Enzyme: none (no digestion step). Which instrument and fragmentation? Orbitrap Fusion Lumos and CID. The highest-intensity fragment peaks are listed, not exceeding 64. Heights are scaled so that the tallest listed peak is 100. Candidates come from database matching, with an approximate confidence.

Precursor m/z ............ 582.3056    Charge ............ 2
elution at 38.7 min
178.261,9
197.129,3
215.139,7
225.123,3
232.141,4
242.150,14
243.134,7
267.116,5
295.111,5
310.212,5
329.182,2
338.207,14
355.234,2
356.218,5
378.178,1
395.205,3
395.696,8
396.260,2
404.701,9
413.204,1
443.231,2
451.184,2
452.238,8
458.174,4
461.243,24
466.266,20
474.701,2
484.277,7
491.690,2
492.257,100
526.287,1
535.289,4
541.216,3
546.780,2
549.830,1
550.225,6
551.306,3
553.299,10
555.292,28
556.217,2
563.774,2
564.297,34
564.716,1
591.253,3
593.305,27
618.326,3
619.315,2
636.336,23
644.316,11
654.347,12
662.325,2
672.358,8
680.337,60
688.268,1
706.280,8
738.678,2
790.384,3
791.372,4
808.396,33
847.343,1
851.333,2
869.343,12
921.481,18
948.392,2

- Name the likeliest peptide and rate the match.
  {"EIIQSTPYGR": "99%"}

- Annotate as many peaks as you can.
  215.139 (a2), 225.123 (b2-H2O), 232.141 (y2), 242.150 (int IQ), 243.134 (b2), 329.182 (int IQS), 338.207 (b3-H2O), 355.234 (int IIQ), 356.218 (b3), 378.178 (y3-NH3), 395.205 (y3), 395.696 (y7-H2O++), 404.701 (y7++), 452.238 (y8-H2O++), 461.243 (y8++), 466.266 (b4-H2O), 484.277 (b4), 492.257 (y4), 553.299 (b5-H2O), 593.305 (y5), 654.347 (b6-H2O), 662.325 (y6-H2O), 672.358 (b6), 680.337 (y6), 790.384 (y7-H2O), 791.372 (y7-NH3), 808.396 (y7), 921.481 (y8)

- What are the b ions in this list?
  b2, b3, b4 and b6.

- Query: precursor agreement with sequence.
  The calculated m/z equals 582.3064; accordingly, the error equals -1.4 ppm.

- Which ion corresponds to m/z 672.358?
  The peak at m/z 672.358 is b6: the first 6 residues (EIIQST), charge 1+.

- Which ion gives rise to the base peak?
  For m/z 492.257, the assignment is y4: the last 4 residues (PYGR), charge 1+.